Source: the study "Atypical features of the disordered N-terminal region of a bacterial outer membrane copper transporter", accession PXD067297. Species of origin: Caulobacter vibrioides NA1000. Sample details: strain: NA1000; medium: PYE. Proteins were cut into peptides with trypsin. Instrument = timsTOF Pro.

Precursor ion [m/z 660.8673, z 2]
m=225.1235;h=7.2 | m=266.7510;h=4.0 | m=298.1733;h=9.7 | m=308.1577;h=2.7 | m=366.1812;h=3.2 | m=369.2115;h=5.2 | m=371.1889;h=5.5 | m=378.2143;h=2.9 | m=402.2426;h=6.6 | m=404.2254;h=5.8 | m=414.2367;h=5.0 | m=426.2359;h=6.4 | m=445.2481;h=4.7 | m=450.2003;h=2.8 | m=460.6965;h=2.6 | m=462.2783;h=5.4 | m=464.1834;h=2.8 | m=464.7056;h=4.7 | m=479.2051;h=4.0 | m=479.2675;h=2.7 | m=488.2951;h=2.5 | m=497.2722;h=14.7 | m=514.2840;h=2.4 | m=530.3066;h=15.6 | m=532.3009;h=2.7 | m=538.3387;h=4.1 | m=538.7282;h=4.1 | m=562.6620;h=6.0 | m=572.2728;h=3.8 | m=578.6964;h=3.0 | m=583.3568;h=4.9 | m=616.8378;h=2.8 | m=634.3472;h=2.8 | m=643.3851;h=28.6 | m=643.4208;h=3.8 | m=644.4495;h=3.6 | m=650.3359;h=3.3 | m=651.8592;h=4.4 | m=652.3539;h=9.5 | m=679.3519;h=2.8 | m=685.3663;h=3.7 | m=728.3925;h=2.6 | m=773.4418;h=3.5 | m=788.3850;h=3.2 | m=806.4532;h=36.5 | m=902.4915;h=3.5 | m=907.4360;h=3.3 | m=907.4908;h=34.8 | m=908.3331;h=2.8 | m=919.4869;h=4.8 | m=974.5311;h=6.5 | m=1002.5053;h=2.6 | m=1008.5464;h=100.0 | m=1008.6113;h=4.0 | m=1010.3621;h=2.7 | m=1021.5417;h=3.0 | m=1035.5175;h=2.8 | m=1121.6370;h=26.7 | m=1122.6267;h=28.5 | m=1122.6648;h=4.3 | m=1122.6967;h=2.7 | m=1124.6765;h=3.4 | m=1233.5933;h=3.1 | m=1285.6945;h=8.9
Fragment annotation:
mz,ion
402.2426,y3 +NLR
530.3066,y4 +Q
643.3851,y5 +L
806.4532,y6 +Y
907.4908,y7 +T
1008.5464,y8 +T
1121.6370,y9 +L
414.2367,b4
919.4869,b8
445.2481,y7-H2O++
616.8378,y10-NH3++
497.2722,b5-H2O
651.8592,precursor-H2O++
652.3539,precursor-NH3++
Candidates, best first:
1. AQLTTYLQNLR (prob. 99%)
Modifications: none; Formula: C58H97N17O18; Matched intensity: 57%; Bond coverage: 7 of 10; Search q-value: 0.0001; Source protein: Thioredoxin reductase (CCNA_03013, A0A0H3CAI8); Observed mass: 1319.720 Da